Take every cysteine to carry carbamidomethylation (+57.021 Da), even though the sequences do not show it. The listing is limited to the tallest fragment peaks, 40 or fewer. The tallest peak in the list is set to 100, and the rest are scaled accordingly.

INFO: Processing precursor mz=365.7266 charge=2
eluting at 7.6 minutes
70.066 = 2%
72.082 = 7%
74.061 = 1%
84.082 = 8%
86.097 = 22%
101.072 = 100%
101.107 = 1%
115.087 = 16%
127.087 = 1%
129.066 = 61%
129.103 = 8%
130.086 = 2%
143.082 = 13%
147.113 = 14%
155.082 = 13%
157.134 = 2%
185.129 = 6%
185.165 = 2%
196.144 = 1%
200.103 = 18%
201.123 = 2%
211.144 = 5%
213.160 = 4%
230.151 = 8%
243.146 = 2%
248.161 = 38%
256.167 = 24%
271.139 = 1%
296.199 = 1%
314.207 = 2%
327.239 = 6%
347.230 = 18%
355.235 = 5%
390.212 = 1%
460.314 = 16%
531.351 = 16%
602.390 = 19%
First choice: GAAALVTK - confident, 99%
Modified residues: none; Molecular formula: C32H59N9O10; Calculated monoisotopic mass: 729.4385 Da; Share of listed intensity explained: 94%; Bonds covered: 6 of 7; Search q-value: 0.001; Source protein: Prolyl hydroxylase EGLN2 (EGLN2, Q96KS0); Position in protein: 95-102; Measured neutral mass: 729.439 Da; Cleavage: one end was not made by the enzyme; Order not fixed by the main ion series: G1-A2
What each peak is: y1+ +K = 147.11, y2+ +T = 248.16, y3+ +V = 347.23, y4+ +L = 460.31, y5+ +A = 531.35, y6+ +A = 602.39, b2+ +GA = 129.07, b3+ +A = 200.10, b4+ +A = 271.14, y1-H2O+ = 129.10, y1-NH3+ = 130.09, y2-H2O+ = 230.15, a2+ = 101.07, a4+ = 243.15, internal AA-CO = 115.09, internal AA = 143.08, internal AL-CO = 157.13, internal AL = 185.13, internal LV-CO = 185.17, internal VT = 201.12, internal LV = 213.16, internal AAL = 256.17, internal LVT-H2O = 296.20, internal LVT = 314.21, internal AALV = 355.24, V immonium = 72.08, T immonium = 74.06, K-NH3 immonium = 84.08, L/I immonium = 86.10, K immonium = 101.11

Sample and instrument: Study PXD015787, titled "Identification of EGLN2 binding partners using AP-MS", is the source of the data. The analysed material came from Homo sapiens. Sample conditions: material: cell lysate GST pull-down; extract: GST affinity purification, tryptic peptides. Proteolytic enzyme: trypsin. Instrument: Q Exactive (fragmentation by HCD).